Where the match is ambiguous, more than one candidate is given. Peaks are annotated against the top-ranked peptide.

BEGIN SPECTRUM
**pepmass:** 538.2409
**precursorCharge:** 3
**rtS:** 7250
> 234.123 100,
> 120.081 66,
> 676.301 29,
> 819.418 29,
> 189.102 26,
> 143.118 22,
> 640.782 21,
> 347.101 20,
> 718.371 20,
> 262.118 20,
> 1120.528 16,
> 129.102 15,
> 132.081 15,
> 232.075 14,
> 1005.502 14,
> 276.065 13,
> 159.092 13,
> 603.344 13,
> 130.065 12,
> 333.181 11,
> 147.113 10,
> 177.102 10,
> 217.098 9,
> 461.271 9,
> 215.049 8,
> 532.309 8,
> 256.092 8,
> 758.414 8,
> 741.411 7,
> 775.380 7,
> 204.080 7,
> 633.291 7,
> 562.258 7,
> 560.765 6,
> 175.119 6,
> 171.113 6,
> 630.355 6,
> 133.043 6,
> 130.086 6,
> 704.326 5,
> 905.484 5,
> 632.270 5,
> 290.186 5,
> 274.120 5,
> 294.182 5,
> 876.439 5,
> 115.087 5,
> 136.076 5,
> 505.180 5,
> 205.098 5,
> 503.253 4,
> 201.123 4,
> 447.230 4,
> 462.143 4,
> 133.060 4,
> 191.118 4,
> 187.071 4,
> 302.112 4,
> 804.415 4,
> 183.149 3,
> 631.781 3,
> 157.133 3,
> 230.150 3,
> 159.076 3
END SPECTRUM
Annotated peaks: 120.081 (imm. F) | 129.102 (y1-H2O) | 130.086 (y1-NH3) | 133.043 (imm. C(cam)) | 147.113 (y1) | 159.076 (DA-CO internal) | 159.092 (imm. W) | 187.071 (DA internal) | 204.080 (AC[Carbamidomethyl]-CO internal) | 232.075 (AC[Carbamidomethyl] internal) | 234.123 (a2) | 262.118 (b2) | 274.120 (DW-CO internal) | 276.065 (C[Carbamidomethyl]D internal) | 302.112 (DW internal) | 347.101 (AC[Carbamidomethyl]D internal) | 461.271 (y4) | 462.143 (C[Carbamidomethyl]DW internal) | 503.253 (y9²⁺) | 532.309 (y5) | 560.765 (y10²⁺) | 603.344 (y6) | 631.781 (y11-H2O²⁺) | 676.301 (y12²⁺) | 718.371 (y7) | 819.418 (y8) | 1005.502 (y9) | 1120.528 (y10)
Sequence: [Carbamidomethyl]-GFAC[Carbamidomethyl]DWTDAAKGEK
Assignment confidence: 65%
Other contenders: anything else 35%
Neutral mass: 1611.701 Da

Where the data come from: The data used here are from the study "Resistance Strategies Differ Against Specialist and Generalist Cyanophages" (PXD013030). Conditions of this sample: organism: Synechococcus; treatment: cyanophage infection. Protein digestion was performed with trypsin. Data were collected with HCD fragmentation on Q Exactive.